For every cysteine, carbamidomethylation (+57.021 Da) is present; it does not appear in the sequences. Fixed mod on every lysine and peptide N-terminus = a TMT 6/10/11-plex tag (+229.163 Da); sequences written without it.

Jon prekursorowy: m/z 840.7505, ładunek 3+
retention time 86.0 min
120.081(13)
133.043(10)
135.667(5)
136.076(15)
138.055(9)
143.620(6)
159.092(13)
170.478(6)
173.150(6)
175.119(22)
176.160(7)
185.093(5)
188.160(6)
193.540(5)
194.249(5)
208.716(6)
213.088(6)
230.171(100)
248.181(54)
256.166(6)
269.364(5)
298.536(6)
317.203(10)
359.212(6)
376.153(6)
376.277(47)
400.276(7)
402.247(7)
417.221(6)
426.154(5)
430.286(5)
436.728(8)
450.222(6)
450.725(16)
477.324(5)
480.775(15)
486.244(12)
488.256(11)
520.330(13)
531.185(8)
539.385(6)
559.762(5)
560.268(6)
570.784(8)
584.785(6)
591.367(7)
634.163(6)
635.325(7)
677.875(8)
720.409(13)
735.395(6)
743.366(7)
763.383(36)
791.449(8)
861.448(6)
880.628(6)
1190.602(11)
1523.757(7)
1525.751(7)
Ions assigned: 376.277: y1 +K; 520.330: y3 +GS; 591.367: y4 +A; 720.409: y5 +E; 791.449: y6 +A; 359.212: b1 +E; 488.256: b2 +E; 635.325: b3 +F; 763.383: b4 +Q; 450.725: b5^2+ +H; 486.244: b6^2+ +A; 559.762: b7^2+ +M[+15.9949]; 120.081: immonium F; 159.092: immonium W; 230.171: whole tag; 560.268: b7^2+ isotope
Proposed peptides: {"EEFQHAM[+15.9949]GGVPDWAEAGSK": 0.99}
Calculated mass: 2519.2157 Da
Precursor error: +5.6 ppm
Explained intensity: 47%
Precursor neutral mass: 2519.230 Da

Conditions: The sample is from Mus musculus. Experimental condition: material: spinal cord, Triton X-100 insoluble fraction; extract: 0.5% Triton X-100 insoluble fraction. Cleaved with trypsin. Recorded on Orbitrap Fusion Lumos.